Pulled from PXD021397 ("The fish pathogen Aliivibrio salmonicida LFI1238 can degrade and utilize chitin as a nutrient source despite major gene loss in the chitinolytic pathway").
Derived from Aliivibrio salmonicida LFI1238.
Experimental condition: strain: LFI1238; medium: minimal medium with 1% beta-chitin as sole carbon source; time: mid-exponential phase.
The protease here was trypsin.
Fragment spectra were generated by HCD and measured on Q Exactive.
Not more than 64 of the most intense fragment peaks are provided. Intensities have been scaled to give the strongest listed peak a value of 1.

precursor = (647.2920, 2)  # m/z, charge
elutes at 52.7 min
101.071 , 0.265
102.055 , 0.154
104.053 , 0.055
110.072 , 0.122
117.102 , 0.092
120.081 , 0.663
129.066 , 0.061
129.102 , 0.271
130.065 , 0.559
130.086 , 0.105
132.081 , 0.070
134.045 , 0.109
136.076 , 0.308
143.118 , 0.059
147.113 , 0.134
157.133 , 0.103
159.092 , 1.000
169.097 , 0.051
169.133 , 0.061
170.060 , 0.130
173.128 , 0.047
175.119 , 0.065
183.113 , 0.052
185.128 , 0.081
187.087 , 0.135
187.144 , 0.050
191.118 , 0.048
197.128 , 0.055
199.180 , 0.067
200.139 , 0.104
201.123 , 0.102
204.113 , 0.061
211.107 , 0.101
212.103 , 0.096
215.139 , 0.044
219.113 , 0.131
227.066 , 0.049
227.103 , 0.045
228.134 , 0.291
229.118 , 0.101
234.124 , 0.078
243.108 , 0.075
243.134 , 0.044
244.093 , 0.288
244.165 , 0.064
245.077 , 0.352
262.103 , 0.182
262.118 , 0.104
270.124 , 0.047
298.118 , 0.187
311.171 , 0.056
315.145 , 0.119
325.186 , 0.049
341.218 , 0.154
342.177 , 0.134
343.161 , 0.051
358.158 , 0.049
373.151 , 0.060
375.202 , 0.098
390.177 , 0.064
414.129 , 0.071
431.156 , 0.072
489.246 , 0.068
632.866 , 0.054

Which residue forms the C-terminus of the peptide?
D, that is, aspartate.

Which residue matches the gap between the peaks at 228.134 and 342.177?
A residue mass of 114.043, that of asparagine (N), matches the observed gap of 114.043.

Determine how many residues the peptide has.
Residues: 10.

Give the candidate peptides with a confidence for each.
VQNFLDEWQD
How sure: 99%

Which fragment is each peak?
101.071 = Imm-Q | 102.055 = Imm-E | 120.081 = Imm-F | 134.045 = y1 | 159.092 = Imm-W | 200.139 = a2 | 211.107 = b2-17 | 228.134 = b2 | 244.093 = y2-18 | 245.077 = y2-17 | 262.103 = y2 | 342.177 = b3 | 358.158 = int. LDE | 375.202 = int. NFL | 390.177 = int. QNF | 431.156 = y3-17 | 489.246 = b4